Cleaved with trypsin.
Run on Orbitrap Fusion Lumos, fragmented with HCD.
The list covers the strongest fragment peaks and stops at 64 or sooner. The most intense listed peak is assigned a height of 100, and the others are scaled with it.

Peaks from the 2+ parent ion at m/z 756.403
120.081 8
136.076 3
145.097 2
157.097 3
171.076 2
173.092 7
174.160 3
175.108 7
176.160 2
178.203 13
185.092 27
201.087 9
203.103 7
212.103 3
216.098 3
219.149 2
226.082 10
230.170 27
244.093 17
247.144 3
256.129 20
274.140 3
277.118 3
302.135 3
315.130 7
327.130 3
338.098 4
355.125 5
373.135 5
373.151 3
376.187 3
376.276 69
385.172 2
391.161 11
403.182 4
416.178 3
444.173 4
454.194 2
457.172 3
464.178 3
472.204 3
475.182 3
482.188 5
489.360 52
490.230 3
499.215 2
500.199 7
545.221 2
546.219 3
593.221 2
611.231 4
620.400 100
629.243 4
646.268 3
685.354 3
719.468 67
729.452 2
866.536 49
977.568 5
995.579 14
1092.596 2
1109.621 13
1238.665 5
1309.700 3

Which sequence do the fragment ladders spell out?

With m/z 756.403 and charge 2+, the precursor has a neutral mass of 1510.791 Da.

y series, read from the C-terminus, starting from water plus a proton (19.018):
y1 376.276: +357.258 = K(+229.16)
y2 489.360: +113.084 = L/I
y3 620.400: +131.040 = M
y4 719.468: +99.068 = V
y5 866.536: +147.068 = F
y6 995.579: +129.043 = E
y7 1109.621: +114.042 = N
y8 1238.665: +129.044 = E
y9 1309.700: +71.035 = A
MH+ - last y ion: 202.10 = tentatively T + T

The b series is read from the N-terminus and starts from a proton (1.007):
b2 203.103: +202.096 = a gap (could be A + M, or T + T, in either order)
b3 274.140: +71.037 = A
b4 403.182: +129.042 = E
b6 646.268: +243.086 = a gap (could be D + Q, or E + N, or G + W, in either order)

These steps get as far as (202.096 Da)AENEFVMLK(tmt), leaving the gaps open. Each L may be isoleucine.

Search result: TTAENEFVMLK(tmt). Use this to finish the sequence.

202.096 = TT (calculated 202.095)
Calculated mass 1510.790 Da; observed 1510.791 Da.

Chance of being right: 0.99
Peaks accounted for: y1 (376.276), y2 (489.360), y3 (620.400), y4 (719.468), y5 (866.536), y6 (995.579), y7 (1109.621), y8 (1238.665), y9 (1309.700), b2 (203.103), b3 (274.140), b4 (403.182), b6 (646.268), y6-H2O (977.568), y7-NH3 (1092.596), b2-H2O (185.092), b3-H2O (256.129), b4-H2O (385.172), b5-H2O (499.215), b5-NH3 (500.199), b6-NH3 (629.243), a2 (175.108), int(TA-CO) (145.097), int(TA) (173.092), int(AE) (201.087), int(EN-CO) (216.098), int(FV-CO) (219.149), int(EN-H2O) (226.082), int(EN) (244.093), int(FV) (247.144), int(EF) (277.118), int(TAE) (302.135), int(AEN) (315.130), int(ENE-H2O) (355.125), int(ENE) (373.135), int(NEF-H2O) (373.151), int(EFV) (376.187), int(NEF) (391.161), int(TAEN) (416.178), int(AENE) (444.173), int(NEFV) (490.230), imm(F) (120.081), intact tag (230.170)